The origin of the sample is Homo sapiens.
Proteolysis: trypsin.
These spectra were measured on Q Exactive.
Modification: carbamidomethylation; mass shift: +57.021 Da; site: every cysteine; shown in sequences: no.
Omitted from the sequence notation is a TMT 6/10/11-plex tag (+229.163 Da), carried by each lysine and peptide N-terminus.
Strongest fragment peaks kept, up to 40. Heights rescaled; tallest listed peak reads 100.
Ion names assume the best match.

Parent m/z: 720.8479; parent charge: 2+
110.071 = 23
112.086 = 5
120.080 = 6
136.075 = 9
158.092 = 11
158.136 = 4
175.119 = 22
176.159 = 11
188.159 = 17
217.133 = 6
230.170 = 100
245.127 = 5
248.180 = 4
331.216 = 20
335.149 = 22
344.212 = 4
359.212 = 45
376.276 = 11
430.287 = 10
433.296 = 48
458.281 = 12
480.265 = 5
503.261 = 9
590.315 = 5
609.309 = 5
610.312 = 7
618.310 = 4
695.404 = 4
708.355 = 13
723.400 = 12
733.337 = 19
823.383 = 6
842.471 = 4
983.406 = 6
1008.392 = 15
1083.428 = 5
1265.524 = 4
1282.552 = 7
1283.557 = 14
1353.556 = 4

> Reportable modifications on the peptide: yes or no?
Yes; deamidation on N6.

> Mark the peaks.
376.276 y(1), 433.296 y(2), 708.355 y(4), 823.383 y(5), 983.406 y(6), 359.212 b(1), 458.281 b(2), 618.310 b(3), 733.337 b(4), 1008.392 b(6), 331.216 a(1), 430.287 a(2), 590.315 a(3), 230.170 tag ion

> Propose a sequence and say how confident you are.
EVCDCN(deam)GK, 99%